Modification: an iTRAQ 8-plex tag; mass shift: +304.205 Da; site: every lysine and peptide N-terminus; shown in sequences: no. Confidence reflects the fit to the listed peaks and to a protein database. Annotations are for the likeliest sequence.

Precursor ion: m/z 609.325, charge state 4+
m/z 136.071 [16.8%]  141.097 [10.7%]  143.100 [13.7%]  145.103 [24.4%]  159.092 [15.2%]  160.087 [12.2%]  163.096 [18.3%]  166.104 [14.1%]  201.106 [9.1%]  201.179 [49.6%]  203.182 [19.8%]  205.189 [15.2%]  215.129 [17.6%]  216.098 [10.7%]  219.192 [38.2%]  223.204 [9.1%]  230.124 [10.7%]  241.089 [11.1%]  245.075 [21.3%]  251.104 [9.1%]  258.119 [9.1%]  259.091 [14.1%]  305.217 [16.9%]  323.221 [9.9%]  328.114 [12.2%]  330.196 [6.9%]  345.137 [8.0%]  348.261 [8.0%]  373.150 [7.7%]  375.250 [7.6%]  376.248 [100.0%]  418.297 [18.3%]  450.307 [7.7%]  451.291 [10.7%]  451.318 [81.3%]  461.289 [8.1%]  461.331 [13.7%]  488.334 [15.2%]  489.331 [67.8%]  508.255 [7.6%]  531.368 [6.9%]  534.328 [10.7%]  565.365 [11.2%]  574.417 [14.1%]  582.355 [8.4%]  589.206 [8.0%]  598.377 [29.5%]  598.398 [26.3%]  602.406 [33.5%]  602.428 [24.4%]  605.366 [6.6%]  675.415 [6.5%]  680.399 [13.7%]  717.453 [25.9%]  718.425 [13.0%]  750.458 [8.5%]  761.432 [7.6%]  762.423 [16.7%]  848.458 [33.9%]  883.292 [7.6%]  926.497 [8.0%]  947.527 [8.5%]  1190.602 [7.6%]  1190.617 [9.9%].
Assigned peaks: {"451.318": "y1 +K", "598.377": "y2 +F", "376.248": "b1 +A", "489.331": "b2 +L", "602.428": "b3 +I", "717.453": "b4 +D", "947.527": "b6 +ET", "1190.617": "b8 +NE", "348.261": "a1", "461.331": "a2", "574.417": "a3", "345.137": "internal ETN"}
Call: ALIDETNEQFEELFK
Estimated confidence: 99%
Chemical formula: C96[13C]14H172N24[15N]2O35
Calculated mass: 2433.2889 Da
Explained intensity: 35%
Protein's organism: Thermococcus eurythermalis
Observed mass: 2433.271 Da

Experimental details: The sample was prepared from Thermococcus eurythermalis. The sample: strain: A501; material: cells; medium: Thermococcales rich medium; genome: CP008887-CP008888. Cleaved with trypsin. Spectra were acquired on TripleTOF 5600.